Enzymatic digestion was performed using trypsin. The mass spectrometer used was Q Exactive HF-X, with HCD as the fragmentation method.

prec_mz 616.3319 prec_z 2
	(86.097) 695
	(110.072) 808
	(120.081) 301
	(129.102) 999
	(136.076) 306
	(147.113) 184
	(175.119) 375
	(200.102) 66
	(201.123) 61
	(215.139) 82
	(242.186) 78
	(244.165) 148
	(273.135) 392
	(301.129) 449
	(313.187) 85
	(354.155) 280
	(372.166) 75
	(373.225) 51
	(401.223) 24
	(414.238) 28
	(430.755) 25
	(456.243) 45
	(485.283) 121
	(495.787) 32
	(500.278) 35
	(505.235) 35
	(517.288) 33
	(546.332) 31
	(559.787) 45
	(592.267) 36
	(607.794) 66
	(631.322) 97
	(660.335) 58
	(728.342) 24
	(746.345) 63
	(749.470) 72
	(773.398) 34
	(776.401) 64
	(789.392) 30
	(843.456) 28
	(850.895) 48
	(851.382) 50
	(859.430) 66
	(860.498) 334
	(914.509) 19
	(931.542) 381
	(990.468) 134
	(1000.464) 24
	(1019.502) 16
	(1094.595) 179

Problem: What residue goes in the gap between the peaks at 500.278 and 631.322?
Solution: Gap: 131.044 | Match: methionine (M) | Residue mass: 131.040

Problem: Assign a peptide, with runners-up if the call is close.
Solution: IKMIDMPVER [near certain, 98%]

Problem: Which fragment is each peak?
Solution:
86.097 Imm-L/I
175.119 y1
990.468 y8
631.322 y5
242.186 b2
859.430 y7
746.345 y6
373.225 b3
559.787 y9^2
456.243 b8-NH3^2
500.278 y4
728.342 y6-H2O

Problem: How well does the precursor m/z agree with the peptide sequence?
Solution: The m/z calculates to 616.3305, so the error is +2.3 ppm.

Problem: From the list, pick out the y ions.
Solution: y1, y4, y5, y6, y7, y8 and y9.

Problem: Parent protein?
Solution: RNA-binding protein with serine-rich domain 1 (Rnps1, Q99M28), residues 187 to 196.